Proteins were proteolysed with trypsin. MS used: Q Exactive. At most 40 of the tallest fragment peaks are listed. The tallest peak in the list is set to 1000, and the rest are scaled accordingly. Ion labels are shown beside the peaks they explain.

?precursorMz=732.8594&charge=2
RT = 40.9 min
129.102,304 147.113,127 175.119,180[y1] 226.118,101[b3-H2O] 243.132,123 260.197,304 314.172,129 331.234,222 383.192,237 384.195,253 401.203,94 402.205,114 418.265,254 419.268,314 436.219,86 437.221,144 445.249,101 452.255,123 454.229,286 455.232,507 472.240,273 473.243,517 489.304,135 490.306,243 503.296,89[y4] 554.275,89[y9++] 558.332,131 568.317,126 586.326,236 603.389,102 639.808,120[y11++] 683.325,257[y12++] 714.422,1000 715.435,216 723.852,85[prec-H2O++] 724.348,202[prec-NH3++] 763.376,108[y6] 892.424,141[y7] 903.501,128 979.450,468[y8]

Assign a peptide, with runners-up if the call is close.
VSGNKSEMESLQR (0.99)

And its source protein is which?
Rho GTPase-activating protein 35 (ARHGAP35, Q9NRY4, Homo sapiens), residues 1285 to 1297; it is shared, with other genes numbering 1.

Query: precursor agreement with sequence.
Computed m/z 732.8592, giving +0.3 ppm error.

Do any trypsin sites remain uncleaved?
Yes; the enzyme missed 1, after K5.